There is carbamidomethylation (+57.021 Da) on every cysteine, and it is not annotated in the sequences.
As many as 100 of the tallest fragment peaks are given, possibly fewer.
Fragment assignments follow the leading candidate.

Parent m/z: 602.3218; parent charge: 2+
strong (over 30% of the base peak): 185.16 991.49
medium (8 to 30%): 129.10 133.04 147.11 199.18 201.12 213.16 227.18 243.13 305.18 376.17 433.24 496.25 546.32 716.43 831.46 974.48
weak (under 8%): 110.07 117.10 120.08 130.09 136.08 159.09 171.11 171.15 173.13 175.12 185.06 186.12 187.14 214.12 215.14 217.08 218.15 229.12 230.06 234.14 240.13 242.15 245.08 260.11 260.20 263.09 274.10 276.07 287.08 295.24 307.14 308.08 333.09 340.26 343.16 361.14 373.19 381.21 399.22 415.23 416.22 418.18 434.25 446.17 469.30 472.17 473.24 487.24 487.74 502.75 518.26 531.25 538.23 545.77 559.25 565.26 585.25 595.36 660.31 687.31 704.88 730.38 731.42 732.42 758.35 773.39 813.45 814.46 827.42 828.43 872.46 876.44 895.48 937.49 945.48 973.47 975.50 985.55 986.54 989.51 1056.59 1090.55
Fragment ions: 147.11: y1 | 234.14: y2 | 305.18: y3 | 433.24: y4 | 546.32: y5 | 716.43: y7 | 831.46: y8 | 991.49: y9 | 496.25: y9^2 | 1090.55: y10 | 213.16: b2 | 373.19: b3 | 129.10: y1-18 | 130.09: y1-17 | 415.23: y4-18 | 416.22: y4-17 | 813.45: y8-18 | 973.47: y9-18 | 487.24: y9-18^2 | 185.16: a2 | 171.11: int GL | 199.18: int LL-28 | 227.18: int LL | 242.15: int LQ | 260.11: int VC | 276.07: int CS(fo) | 333.09: int CS(fo)G | 399.22: int S(fo)GLL | 446.17: int CS(fo)GL | 133.04: imm. C(cam)
Potential peptides:
  LVCS(fo)GLLQASK, probable
Elemental formula: C51H90N14O17S
Matched intensity: 60%
Bonds covered: 9 of 10
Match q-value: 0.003
Protein: Prenylcysteine oxidase 1 (PCYOX1, Q9UHG3)
Location: 256-266

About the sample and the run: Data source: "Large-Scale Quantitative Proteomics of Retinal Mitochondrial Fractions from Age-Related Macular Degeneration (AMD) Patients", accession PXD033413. Material from Homo sapiens was analysed. Sample details: material: retinal pigment epithelium, organelle-enriched fraction; clinical group: no AMD (Minnesota Grading System stage 1). The proteins were cleaved with trypsin. Instrument | Orbitrap Fusion Lumos.